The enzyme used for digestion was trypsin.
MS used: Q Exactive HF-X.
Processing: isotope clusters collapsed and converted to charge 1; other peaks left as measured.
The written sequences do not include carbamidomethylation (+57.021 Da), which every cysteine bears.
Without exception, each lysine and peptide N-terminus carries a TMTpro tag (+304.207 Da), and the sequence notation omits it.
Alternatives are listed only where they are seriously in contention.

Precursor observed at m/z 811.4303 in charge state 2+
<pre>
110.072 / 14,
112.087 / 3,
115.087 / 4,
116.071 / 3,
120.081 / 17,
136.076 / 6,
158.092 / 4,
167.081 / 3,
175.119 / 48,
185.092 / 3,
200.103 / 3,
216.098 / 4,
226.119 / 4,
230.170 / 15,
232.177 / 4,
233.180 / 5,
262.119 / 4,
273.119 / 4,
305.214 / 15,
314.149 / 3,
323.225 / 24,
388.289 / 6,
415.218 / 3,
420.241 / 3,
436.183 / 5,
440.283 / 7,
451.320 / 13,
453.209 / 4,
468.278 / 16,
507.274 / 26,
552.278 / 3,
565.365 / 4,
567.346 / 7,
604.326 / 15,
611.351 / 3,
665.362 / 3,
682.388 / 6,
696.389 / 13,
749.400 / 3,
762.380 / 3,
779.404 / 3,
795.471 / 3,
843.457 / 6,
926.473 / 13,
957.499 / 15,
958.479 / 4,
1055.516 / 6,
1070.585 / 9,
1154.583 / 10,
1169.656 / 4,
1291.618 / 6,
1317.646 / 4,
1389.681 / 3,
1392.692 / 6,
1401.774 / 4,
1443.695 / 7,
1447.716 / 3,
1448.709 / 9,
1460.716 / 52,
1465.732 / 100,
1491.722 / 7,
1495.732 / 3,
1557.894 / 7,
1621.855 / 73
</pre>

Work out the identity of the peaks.
175.119 [y1 +R]; 453.209 [y3 +YD]; 552.278 [y4 +V]; 665.362 [y5 +L]; 779.404 [y6 +N]; 926.473 [y7 +F]; 1055.516 [y8 +E]; 1154.583 [y9 +V]; 468.278 [b1 +Y]; 567.346 [b2 +V]; 696.389 [b3 +E]; 843.457 [b4 +F]; 957.499 [b5 +N]; 1070.585 [b6 +L]; 1169.656 [b7 +V]; 158.092 [y1-NH3]; 273.119 [y2-NH3]; 436.183 [y3-NH3]; 762.380 [y6-NH3]; 440.283 [a1]; 1621.855 [precursor]; 112.087 [imm(R-NH3)]; 120.081 [imm(F)]; 136.076 [imm(Y)]; 305.214 [cleaved tag]

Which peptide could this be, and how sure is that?
YVEFNLVYDR (very high)

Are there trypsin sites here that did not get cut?
None present.

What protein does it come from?
Oxygen-dependent coproporphyrinogen-III oxidase, mitochondrial (CPOX, A0A9F2Q3X4), residues 370 to 379.

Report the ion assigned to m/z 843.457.
The annotation at m/z 843.457 is b4, which stands for the first 4 residues (YVEF), charge 1+.